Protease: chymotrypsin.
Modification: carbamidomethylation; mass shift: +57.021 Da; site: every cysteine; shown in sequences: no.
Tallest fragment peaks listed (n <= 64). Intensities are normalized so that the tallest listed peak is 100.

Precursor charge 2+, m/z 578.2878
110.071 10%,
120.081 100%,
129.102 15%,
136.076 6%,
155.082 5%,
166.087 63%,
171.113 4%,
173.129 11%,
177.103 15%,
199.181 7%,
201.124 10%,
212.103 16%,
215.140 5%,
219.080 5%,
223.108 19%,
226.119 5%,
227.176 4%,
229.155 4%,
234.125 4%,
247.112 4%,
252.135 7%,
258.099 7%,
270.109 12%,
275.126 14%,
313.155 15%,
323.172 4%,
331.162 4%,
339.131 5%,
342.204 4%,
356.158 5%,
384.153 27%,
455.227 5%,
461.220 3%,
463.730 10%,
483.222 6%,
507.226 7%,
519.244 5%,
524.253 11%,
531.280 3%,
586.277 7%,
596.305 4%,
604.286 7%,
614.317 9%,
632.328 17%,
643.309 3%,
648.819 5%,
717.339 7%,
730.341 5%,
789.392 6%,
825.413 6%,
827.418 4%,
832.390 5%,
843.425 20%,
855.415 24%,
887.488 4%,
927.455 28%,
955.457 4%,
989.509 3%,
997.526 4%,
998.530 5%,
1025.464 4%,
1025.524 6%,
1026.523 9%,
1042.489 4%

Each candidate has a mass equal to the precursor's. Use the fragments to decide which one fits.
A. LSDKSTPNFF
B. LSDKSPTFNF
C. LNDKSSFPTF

Select A (LSDKSTPNFF). Count of matched b and y ions: 9 for A, 5 for B and 2 for C.

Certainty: confident, 99%
What each peak is: 120.081 -> immonium F, 166.087 -> y1, 843.425 -> b8, 632.328 -> b6, 212.103 -> internal PN, 313.155 -> y2, 173.129 -> a2, 524.253 -> y4, 201.124 -> b2, 614.317 -> b6-H2O, 507.226 -> y4-NH3, 825.413 -> b8-H2O, 1042.489 -> y9, 955.457 -> y8, 331.162 -> internal SDK, 1025.464 -> y9-NH3, 531.280 -> b5